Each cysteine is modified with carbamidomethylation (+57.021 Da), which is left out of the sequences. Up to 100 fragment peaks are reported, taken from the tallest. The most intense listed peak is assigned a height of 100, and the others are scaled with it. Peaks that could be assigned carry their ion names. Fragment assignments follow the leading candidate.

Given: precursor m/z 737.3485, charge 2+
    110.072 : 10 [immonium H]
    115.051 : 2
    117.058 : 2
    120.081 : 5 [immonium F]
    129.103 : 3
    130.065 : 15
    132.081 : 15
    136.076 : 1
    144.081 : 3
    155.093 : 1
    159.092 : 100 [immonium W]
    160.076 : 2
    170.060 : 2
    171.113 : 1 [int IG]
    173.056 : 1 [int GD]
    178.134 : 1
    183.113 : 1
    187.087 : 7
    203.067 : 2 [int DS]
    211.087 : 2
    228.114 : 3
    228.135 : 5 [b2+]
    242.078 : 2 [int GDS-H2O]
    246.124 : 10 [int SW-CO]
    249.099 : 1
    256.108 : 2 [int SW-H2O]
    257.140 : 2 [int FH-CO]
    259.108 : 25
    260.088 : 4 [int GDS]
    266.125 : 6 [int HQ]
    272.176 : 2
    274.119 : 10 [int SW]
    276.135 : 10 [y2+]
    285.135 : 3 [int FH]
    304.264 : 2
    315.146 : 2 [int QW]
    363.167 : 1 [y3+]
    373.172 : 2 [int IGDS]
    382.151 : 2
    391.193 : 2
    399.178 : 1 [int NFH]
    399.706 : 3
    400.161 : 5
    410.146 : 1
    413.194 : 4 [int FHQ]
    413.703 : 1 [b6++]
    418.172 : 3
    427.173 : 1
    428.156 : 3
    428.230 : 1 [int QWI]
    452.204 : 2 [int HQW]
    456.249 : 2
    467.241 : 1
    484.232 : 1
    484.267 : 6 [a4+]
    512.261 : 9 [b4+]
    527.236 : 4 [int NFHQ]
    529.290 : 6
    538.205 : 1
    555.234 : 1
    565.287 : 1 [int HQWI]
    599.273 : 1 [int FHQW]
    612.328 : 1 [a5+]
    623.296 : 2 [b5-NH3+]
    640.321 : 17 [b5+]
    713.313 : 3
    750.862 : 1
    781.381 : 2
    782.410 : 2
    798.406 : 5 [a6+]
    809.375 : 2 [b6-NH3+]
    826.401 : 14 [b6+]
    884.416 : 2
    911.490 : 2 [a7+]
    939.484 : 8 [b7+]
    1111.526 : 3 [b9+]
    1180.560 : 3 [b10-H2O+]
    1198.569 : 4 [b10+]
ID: INFHQWIGDSWA
Confidence in the match: near certain
Not ruled out: none close
Modified residues: none
Elemental formula: C70H92N18O18
Monoisotopic mass: 1472.6837 Da
Error: -0.8 ppm
Matched intensity: 67%
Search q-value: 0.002
Measured neutral mass: 1472.682 Da
Cleavage: one end was not made by the enzyme

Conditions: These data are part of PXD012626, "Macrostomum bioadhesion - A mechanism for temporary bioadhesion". Taxon: Macrostomum lignano. Proteins were proteolysed with trypsin. The fragmentation method was HCD, and the measurements were made on Q Exactive.